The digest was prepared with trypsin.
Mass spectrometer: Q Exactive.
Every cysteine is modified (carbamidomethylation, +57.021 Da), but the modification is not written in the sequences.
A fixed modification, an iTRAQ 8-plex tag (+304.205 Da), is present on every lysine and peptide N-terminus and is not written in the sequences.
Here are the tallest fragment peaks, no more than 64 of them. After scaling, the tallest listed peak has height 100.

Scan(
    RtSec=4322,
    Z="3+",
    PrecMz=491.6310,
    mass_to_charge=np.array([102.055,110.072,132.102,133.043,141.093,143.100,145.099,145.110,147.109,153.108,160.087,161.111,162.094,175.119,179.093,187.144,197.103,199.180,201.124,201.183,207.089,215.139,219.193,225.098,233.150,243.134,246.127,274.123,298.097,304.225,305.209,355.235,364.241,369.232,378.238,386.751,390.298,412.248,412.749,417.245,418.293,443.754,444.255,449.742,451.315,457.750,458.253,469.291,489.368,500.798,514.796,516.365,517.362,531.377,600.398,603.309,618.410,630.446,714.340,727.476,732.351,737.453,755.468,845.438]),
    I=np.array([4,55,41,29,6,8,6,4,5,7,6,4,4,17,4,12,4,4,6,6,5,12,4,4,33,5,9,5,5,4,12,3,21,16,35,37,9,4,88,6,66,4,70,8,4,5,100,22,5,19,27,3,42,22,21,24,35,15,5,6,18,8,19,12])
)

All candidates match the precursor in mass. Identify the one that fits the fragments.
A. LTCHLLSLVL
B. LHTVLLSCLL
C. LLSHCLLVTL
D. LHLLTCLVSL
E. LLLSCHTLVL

Answer: C

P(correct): 99%
Peaks accounted for: 458.253 is b5²⁺, 418.293 is b1, 110.072 is imm. H, 132.102 is y1, 378.238 is b4²⁺, 618.410 is b3, 233.150 is y2, 133.043 is imm. C(cam), 514.796 is b6²⁺, 531.377 is b2, 600.398 is b3-H2O, 755.468 is b4, 369.232 is b4-H2O²⁺, 305.209 is cleaved tag, 215.139 is y2-H2O, 390.298 is a1, 246.127 is CL-CO internal, 737.453 is b4-H2O, 727.476 is a4, 201.124 is LS internal, 207.089 is SH-H2O internal, 274.123 is CL internal, 298.097 is HC internal, 225.098 is SH internal, 197.103 is SH-CO internal